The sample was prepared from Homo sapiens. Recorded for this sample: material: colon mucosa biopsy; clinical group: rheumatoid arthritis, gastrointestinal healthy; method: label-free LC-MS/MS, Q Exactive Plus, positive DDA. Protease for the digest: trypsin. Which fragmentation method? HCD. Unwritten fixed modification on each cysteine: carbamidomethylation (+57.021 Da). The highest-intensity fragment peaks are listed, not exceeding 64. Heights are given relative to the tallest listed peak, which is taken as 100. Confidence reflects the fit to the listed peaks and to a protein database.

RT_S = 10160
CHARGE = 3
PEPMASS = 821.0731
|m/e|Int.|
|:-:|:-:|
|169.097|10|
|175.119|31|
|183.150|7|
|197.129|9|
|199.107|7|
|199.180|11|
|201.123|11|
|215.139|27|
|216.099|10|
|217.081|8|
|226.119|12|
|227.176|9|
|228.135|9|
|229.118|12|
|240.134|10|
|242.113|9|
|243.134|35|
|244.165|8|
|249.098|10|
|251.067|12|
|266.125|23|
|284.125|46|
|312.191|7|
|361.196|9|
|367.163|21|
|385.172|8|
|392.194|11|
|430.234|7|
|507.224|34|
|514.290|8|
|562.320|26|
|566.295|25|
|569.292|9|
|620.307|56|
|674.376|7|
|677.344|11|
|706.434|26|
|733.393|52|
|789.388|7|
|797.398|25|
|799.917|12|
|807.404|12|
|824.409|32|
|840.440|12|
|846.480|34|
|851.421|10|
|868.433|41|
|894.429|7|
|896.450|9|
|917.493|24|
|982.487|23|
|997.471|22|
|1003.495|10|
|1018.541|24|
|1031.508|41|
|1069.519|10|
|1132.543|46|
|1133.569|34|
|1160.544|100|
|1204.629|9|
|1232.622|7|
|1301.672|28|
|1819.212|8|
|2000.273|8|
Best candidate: YSNRLYAYEPADTALLLDNMK
Assignment confidence: 0.99
PTMs: none; Theoretical neutral mass: 2460.1995 Da; Mass error: -0.8 ppm; Intensity explained: 58%; Organism: Homo sapiens; Neutral mass: 2460.197 Da
Marked peaks: y3+ at 392.194, y4+ at 507.224, y5+ at 620.307, y6+ at 733.393, y7+ at 846.480, y9+ at 1018.541, y10+ at 1133.569, y11+ at 1204.629, y12+ at 1301.672, b6+ at 797.398, b7+ at 868.433, b8+ at 1031.508, b9+ at 1160.544, y15-NH3++ at 824.409, b7-NH3+ at 851.421, a7+ at 840.440, a8+ at 1003.495, a9+ at 1132.543, internal PA at 169.097, internal LL-CO at 199.180, internal LD-CO at 201.123, internal DT at 217.081, internal LL at 227.176, internal LD at 229.118, internal PAD at 284.125, internal PADT at 385.172, internal PADTAL at 569.292